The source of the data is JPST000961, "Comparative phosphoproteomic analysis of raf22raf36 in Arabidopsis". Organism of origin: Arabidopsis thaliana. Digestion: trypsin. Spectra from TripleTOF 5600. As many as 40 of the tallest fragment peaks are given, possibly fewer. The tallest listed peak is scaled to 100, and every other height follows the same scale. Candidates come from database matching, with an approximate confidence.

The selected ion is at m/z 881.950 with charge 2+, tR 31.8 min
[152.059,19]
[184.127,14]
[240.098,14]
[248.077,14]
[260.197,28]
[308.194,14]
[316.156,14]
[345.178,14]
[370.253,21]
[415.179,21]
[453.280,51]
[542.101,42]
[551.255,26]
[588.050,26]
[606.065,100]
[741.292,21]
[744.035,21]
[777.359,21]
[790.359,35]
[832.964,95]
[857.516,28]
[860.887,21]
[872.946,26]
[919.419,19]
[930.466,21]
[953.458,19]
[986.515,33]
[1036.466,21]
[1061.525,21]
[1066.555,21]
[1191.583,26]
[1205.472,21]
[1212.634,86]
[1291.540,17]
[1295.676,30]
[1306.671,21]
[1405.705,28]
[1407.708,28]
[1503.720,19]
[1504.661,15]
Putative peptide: LKQT(ph)PEEEQQLVIK 0.99
Modifications: phosphorylation on T4
Share of listed intensity explained: 48%
Bonds covered: 6 of 13
Taxon: Arabidopsis thaliana
Measured neutral mass: 1761.885 Da
Residues whose order the peaks leave open: L1-Q3, P5-E6, E8-Q10, L11-V12, I13-K14
Identified fragments: 260.197 (y2), 370.253 (b3), 453.280 (b4-H3PO4), 551.255 (b4), 777.359 (b6), 832.964 (prec-H3PO4++), 857.516 (y7), 872.946 (prec-H2O++), 986.515 (y8), 1212.634 (y10), 1291.540 (b10), 1295.676 (y11-H3PO4), 1306.671 (b11-H3PO4), 1405.705 (b12-H3PO4), 1503.720 (b12), 1504.661 (y12-NH3)